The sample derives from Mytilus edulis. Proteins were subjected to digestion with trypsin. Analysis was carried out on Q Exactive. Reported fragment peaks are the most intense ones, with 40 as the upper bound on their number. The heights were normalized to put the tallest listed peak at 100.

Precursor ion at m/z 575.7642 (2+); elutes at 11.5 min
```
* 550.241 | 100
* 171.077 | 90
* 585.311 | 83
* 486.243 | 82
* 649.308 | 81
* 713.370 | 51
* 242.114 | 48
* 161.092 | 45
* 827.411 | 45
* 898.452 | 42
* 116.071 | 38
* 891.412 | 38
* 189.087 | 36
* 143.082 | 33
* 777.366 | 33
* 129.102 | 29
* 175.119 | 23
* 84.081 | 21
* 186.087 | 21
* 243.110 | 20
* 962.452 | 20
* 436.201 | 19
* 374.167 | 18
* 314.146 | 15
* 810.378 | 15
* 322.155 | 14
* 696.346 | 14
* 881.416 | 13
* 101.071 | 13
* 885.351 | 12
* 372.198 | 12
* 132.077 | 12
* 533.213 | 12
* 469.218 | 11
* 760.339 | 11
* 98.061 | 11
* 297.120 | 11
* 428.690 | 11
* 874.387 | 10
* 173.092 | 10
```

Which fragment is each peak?
y1: 175.119
y2: 322.155
y3: 436.201
y4: 550.241
y5: 649.308
y6: 777.366
y7: 891.412
y8: 962.452
b2: 189.087
b4: 374.167
y3-CH4SO: 372.198
y4-CH4SO: 486.243
y4-NH3: 533.213
y5-CH4SO: 585.311
y6-CH4SO: 713.370
y6-NH3: 760.339
y7-CH4SO: 827.411
y7-NH3: 874.387
y8-CH4SO: 898.452
b2-H2O: 171.077
b3-H2O: 242.114
a2: 161.092
int TA: 173.092
int AN: 186.087
int NQ: 243.110
int ANQ: 314.146
imm. Q: 101.071

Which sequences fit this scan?
STANQVNNM(ox)R - 0.90

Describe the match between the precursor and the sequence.
The calculated m/z comes out at 575.7671, for an error of -5.1 ppm.

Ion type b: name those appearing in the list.
b2 and b4.

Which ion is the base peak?
At m/z 550.241: y4, corresponding to the last 4 residues (NNMR), charge 1+.

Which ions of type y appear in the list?
y1, y2, y3, y4, y5, y6, y7 and y8.